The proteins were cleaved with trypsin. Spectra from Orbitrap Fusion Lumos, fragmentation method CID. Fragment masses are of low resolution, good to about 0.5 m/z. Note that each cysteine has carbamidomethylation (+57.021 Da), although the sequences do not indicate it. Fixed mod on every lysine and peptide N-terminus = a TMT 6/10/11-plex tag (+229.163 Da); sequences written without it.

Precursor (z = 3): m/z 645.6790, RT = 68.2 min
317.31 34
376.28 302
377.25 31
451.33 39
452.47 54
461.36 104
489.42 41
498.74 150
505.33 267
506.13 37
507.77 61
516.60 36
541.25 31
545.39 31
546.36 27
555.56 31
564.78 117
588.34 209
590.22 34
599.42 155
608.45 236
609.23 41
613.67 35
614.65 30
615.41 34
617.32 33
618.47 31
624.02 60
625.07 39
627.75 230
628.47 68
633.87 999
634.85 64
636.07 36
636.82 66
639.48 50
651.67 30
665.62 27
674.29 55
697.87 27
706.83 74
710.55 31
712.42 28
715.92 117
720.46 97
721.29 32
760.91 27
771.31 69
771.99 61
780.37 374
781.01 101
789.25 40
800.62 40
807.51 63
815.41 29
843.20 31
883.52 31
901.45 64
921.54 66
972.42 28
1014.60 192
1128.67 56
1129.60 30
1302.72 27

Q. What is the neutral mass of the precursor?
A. In daltons, 1934.015, from (m/z − 1.00728) × 3.

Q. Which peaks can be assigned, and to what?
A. y(1) = 376.28, y(2) = 505.33, y(4) = 720.46, y(5) = 807.51, y(6) = 921.54, b(2) = 489.42, b(3) = 588.34, b(6) = 901.45, b(6)++ = 451.33, b(7) = 1014.60, b(8) = 1128.67, b(8)++ = 564.78, b(9)++ = 608.45, b(10) = 1302.72, b(11)++ = 715.92, b(12)++ = 780.37, y(3)-H2O = 615.41, b(6)-H2O = 883.52, b(7)-H2O++ = 498.74, b(9)-H2O++ = 599.42, a(2) or y(6)++ = 461.36, y(1) isotope = 377.25, y(2) isotope = 506.13, y(4) isotope = 721.29, b(8) isotope = 1129.60

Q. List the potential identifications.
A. VCVPDTLNSSQEK
Chance of being right: 99%

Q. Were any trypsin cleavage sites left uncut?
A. No missed cleavages.